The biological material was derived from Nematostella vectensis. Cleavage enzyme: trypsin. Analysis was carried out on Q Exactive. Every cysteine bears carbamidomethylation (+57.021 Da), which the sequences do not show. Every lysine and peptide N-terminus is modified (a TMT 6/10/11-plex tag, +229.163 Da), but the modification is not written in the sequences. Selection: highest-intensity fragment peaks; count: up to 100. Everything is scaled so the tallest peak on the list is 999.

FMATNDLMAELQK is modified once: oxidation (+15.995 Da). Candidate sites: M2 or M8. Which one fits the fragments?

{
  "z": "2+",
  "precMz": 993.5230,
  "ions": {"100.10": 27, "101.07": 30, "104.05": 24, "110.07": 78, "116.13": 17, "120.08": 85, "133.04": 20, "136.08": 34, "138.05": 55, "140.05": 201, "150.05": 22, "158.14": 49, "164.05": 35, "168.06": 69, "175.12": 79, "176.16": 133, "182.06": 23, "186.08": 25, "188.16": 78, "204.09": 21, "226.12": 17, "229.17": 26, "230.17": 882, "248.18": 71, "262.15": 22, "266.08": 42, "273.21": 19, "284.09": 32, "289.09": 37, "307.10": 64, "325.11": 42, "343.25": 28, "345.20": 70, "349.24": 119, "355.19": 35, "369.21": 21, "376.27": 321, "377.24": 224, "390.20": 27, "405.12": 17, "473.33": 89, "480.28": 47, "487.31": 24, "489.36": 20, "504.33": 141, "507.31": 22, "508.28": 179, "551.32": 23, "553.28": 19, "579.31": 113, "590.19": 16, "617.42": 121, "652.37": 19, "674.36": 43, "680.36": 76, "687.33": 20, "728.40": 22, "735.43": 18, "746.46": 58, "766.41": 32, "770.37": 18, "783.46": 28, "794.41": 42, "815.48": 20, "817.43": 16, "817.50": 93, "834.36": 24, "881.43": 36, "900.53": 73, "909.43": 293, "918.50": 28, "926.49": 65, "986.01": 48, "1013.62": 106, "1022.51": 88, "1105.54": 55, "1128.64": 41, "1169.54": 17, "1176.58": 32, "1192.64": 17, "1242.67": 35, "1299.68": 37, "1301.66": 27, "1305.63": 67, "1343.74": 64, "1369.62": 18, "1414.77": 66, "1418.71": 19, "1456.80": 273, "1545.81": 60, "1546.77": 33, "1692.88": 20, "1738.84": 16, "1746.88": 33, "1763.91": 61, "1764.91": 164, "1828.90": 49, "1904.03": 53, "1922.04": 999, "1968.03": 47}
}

Site: M8. Peptide: FMATNDLM[+15.9949]AELQK. Putting the modification on M8 matches b2 at 508.28, b3 at 579.31 and b6 at 909.43; putting it on M2 does not.

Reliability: 0.99
Labelled peaks: 230.17 (intact tag) | 376.27 (y1) | 909.43 (b6) | 377.24 (b1) | 508.28 (b2) | 504.33 (y2) | 617.42 (y3) | 349.24 (a1) | 579.31 (b3) | 1013.62 (y7-CH4SO) | 817.50 (y5) | 1022.51 (b7) | 120.08 (imm F) | 680.36 (b4) | 900.53 (y6-CH4SO) | 1305.63 (b10-CH4SO) | 1414.77 (y11-CH4SO) | 1343.74 (y10-CH4SO) | 1545.81 (y12-CH4SO) | 746.46 (y4) | 1105.54 (b8-CH4SO) | 480.28 (a2) | 794.41 (b5) | 1128.64 (y8-CH4SO) | 881.43 (a6) | 1546.77 (b12-CH4SO) | 766.41 (a5) | 1176.58 (b9-CH4SO) | 101.07 (imm Q) | 487.31 (y2-NH3) | 104.05 (imm M) | 551.32 (a3) | 1418.71 (b11-CH4SO) | 652.37 (a4) | 1369.62 (b10) | 1169.54 (b8) | 1192.64 (y8)